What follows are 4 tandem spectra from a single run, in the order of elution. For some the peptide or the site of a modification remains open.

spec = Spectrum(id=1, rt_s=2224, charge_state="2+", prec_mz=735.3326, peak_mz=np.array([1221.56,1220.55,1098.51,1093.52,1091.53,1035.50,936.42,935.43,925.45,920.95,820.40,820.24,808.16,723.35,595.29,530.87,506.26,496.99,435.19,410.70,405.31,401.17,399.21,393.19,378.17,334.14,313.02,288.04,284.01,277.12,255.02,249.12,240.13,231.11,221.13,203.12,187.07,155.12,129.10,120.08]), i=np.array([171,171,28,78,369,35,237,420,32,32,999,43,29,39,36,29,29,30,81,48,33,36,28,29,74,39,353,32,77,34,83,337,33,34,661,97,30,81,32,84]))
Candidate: TFEGVDPQTTSMR with an M+1 precursor, probability 90%
Peak assignments: 393.19 (y(3)), 595.29 (y(5)), 723.35 (y(6)), 820.40 (y(7)), 410.70 (y(7)²⁺), 935.43 (y(8)), 1091.53 (y(10)), 1220.55 (y(11)), 249.12 (b(2)), 378.17 (b(3)), 435.19 (b(4)), 231.11 (b(2)-H2O), 221.13 (a(2)), 187.07 (internal EG), 277.12 (internal FE), 334.14 (internal FEG), 401.17 (internal EGVD), 120.08 (imm F), 1221.56 (y(11)+i)

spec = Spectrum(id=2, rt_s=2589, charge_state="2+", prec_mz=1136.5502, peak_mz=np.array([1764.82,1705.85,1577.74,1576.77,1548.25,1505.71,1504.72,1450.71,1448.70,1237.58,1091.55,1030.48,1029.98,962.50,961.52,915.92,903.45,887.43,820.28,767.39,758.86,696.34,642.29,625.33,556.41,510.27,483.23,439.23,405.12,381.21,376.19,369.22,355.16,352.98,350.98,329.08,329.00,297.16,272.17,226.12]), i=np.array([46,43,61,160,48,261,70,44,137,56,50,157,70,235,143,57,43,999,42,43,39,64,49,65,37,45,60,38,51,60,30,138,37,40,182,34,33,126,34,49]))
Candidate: AAAPQAWAGPMEEPPQ(+0.98)AQAPPR, probability 45% or AAAPQAWAGPMEEPPQAQ(+0.98)APPR, probability 45%
The fragments leave the site open.
Peak assignments (top candidate): 272.17 (y(2)), 369.22 (y(3)), 962.50 (y(9)), 1091.55 (y(10)), 1448.70 (y(13)), 1505.71 (y(14)), 1576.77 (y(15)), 1029.98 (y(19)²⁺), 439.23 (b(5)), 510.27 (b(6)), 696.34 (b(7)), 767.39 (b(8)), 1504.72 (b(15)), 903.45 (b(10)-H2O), 226.12 (internal AGP), 297.16 (internal APQ), 483.23 (internal PQAW), 1030.48 (y(19)²⁺+i)

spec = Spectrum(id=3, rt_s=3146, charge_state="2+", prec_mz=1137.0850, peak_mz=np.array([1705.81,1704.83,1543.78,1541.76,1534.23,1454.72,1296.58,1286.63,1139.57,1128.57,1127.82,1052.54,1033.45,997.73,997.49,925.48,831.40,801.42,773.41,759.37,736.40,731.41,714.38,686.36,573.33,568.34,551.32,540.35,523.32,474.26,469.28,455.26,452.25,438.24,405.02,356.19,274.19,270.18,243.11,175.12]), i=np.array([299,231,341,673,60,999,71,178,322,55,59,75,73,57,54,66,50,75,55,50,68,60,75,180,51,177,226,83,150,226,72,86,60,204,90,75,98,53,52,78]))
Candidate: VLGANLYSPAFSQSTYVAEVR with an M+1 precursor, probability 90%
Peak assignments: 175.12 (y(1)), 274.19 (y(2)), 474.26 (y(4)), 573.33 (y(5)), 736.40 (y(6)), 1052.54 (y(9)), 1139.57 (y(10)), 1286.63 (y(11)), 1454.72 (y(13)), 1541.76 (y(14)), 1704.83 (y(15)), 270.18 (b(3)), 455.26 (b(5)), 568.34 (b(6)), 731.41 (b(7)), 438.24 (b(5)-NH3), 551.32 (b(6)-NH3), 714.38 (b(7)-NH3), 801.42 (b(8)-NH3), 540.35 (a(6)), 243.11 (internal GAN), 356.19 (internal LGAN)

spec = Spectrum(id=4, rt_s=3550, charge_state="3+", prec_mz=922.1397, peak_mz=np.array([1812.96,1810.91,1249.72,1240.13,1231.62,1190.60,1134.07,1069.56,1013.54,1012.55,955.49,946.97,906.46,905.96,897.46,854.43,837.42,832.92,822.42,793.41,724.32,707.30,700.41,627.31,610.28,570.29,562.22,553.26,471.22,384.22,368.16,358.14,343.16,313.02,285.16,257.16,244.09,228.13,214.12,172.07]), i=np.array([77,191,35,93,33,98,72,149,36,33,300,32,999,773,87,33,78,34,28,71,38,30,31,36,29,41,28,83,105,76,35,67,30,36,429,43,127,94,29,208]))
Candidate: NGIVNENIVPEGYDFVFRPISANAK with an M+1 precursor, probability 90%
Peak assignments: 1810.91 (y(16)), 905.96 (y(16)²⁺), 955.49 (y(17)²⁺), 1190.60 (y(21)²⁺), 1240.13 (y(22)²⁺), 172.07 (b(2)), 285.16 (b(3)), 384.22 (b(4)), 627.31 (b(6)), 854.43 (b(8)), 946.97 (y(17)-NH3²⁺), 1231.62 (y(22)-NH3²⁺), 610.28 (b(6)-NH3), 724.32 (b(7)-NH3), 837.42 (b(8)-NH3), 257.16 (a(3)), 214.12 (internal VN), 228.13 (internal NI), 244.09 (internal NE), 358.14 (internal NEN), 471.22 (internal NENI), 562.22 (internal PEGYD), 906.46 (y(16)²⁺+i)

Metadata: The sample was taken from Homo sapiens. Protein digestion was performed with trypsin. Fragmentation method: HCD.